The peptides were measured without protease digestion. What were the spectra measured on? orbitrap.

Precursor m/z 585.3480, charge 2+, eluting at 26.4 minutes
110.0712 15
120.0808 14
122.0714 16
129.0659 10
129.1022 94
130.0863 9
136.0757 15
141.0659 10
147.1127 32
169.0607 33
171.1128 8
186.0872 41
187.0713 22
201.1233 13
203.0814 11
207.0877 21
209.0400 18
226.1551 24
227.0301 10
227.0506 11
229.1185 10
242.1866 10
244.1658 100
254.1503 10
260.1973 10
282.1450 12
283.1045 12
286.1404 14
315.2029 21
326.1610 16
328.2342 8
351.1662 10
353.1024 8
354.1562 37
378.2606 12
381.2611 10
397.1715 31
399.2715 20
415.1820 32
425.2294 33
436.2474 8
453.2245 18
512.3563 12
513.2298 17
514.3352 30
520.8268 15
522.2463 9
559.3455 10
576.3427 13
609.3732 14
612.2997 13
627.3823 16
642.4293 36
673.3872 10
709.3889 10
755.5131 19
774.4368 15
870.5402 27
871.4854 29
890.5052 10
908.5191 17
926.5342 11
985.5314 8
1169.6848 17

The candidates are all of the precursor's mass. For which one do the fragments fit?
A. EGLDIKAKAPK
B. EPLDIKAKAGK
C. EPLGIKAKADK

Option A: EGLDIKAKAPK. Number of matched b and y ions: 12 for A, 2 for B and 2 for C.

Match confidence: almost certain
Fragment ions: 129.1022 is y1-H2O, 130.0863 is y1-NH3, 147.1127 is y1, 169.0607 is b2-H2O, 187.0713 is b2, 226.1551 is y2-H2O, 244.1658 is y2, 282.1450 is b3-H2O, 286.1404 is int(GLD), 315.2029 is y3, 328.2342 is int(KAK), 378.2606 is y7++, 397.1715 is b4-H2O, 399.2715 is int(KAKA), 415.1820 is b4, 514.3352 is y5, 520.8268 is y10++, 576.3427 is prec-H2O++, 642.4293 is y6, 709.3889 is b7-H2O, 755.5131 is y7, 870.5402 is y8, 908.5191 is b9-H2O, 926.5342 is b9, 1169.6848 is prec
Likely also present: GQNPTNAEVLK, charge 2, m/z 585.81; its peaks: 186.0872 is b2, 260.1973 is y2, 559.3455 is y5, 673.3872 is y6, 774.4368 is y7, 871.4854 is y8, 985.5314 is y9